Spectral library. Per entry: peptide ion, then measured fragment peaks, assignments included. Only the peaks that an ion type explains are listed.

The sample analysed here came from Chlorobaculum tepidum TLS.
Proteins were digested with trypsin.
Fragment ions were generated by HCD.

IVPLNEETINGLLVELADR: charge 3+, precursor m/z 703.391
185.1641 70 a2
213.1589 44 b2
290.1449 12 y2
325.1860 17 PLN internal
342.2022 10 LVE internal
361.1824 22 y3
454.2287 15 PLNE internal
474.2661 34 y4
583.2715 23 PLNEE internal
585.2985 10 y5-H2O
603.3087 91 y5
684.3187 16 PLNEET internal
815.4608 100 y7
896.4682 8 b8
985.5677 25 y9
1099.6086 34 y10
1180.6200 22 b11
1313.7375 10 y12
ID confidence: 0.99

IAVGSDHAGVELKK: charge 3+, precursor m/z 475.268
185.1281 100 b2
275.2074 40 y2
441.2628 25 y8++
517.3331 29 y4
561.7990 25 y11-H2O++
570.8042 100 y11++
575.2917 27 b12++
620.3381 93 y12++
655.8559 52 y13++
673.4230 39 y6
744.4624 53 y7
881.5206 29 y8
1140.6060 33 y11
ID confidence: 0.99